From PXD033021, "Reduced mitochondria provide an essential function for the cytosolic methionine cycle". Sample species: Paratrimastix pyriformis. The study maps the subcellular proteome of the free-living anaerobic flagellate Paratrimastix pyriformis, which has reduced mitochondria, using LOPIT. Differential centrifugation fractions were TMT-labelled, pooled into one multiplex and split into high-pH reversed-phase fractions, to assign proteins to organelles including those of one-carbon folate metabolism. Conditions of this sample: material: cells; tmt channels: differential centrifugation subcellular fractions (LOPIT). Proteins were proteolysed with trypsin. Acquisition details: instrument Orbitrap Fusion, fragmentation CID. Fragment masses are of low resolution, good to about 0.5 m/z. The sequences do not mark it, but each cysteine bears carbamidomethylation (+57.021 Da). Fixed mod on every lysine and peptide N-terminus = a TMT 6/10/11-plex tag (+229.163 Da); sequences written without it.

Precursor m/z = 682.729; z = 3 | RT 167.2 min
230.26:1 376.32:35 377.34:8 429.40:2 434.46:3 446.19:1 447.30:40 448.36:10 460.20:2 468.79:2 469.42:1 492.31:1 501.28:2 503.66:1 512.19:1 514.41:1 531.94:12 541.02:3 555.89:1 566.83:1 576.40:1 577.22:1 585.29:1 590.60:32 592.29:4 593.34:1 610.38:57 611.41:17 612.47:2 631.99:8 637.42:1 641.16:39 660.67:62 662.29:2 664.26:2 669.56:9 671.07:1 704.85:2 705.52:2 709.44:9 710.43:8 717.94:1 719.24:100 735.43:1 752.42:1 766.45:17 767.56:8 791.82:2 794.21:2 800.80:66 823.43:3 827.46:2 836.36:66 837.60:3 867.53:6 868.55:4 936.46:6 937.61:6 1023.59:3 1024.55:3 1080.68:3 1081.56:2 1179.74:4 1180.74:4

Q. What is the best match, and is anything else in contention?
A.
  FLFDALSGVTGVYAK, confident

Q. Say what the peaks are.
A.
376.32  y1
434.46  y6++
447.30  y2
448.36  y2 M+1
468.79  b6++
531.94  b8-H2O++
541.02  b8++
590.60  b9++
592.29  y3-H2O
593.34  y3-H2O M+1
610.38  y3
611.41  y3 M+1
631.99  b10-H2O++
641.16  b10++
660.67  b11-H2O++
669.56  b11++
709.44  y4
719.24  b12++
766.45  y5
767.56  y5 M+1
800.80  b13++
823.43  b5
836.36  b14++
867.53  y6
868.55  y6 M+1
936.46  b6
1080.68  b8
1081.56  b8 M+1
1179.74  b9
1180.74  b9 M+1

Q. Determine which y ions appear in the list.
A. y1, y2, y3, y4, y5 and y6.